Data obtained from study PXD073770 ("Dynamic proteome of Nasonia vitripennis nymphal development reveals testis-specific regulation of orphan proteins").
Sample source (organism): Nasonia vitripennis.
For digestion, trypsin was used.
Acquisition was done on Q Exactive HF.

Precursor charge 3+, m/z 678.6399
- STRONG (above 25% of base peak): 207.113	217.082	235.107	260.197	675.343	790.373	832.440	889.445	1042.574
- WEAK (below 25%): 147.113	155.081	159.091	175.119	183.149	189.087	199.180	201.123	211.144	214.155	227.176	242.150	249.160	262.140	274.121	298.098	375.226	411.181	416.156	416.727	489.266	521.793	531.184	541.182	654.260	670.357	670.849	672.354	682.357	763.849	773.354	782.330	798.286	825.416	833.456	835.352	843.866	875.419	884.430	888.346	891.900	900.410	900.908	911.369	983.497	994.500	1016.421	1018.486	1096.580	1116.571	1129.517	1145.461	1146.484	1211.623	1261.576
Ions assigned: 147.11 y1+, 260.20 y2+, 375.23 y3+, 489.27 y4+, 675.34 y5+, 790.37 y6+, 889.45 y7+, 1018.49 y8+, 1261.58 y10+, 763.85 y12++, 843.87 y13++, 900.41 y14++, 235.11 b2+, 773.35 b6+, 1016.42 b8+, 1145.46 b9+, 1129.52 y9-NH3+, 835.35 y13-NH3++, 891.90 y14-NH3++, 207.11 a2+, 274.12 int(IC(+57.02)), 298.10 int(C(+57.02)H), 411.18 int(IC(+57.02)H), 416.16 int(DWN), 531.18 int(DWND), 541.18 int(C(+57.02)HQD), 159.09 imm. W, 900.91 y14++ iso1
Peptide candidates:
1. AYIC(+57.02)HQDQEVDWNDLK - 99%
Formula: C88H128N24O30S | Calculated mass: 2032.8949 Da | Mass error: +1.5 ppm | Intensity explained: 53% | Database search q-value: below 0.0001 | Protein match: pyridoxal 5'-phosphate synthase (100678935, A0A7M7QIQ2) | Residues: 138-153 | Observed mass: 2032.898 Da | Residues the ladder does not order: A1-Y2, H5-Q6, D7-Q8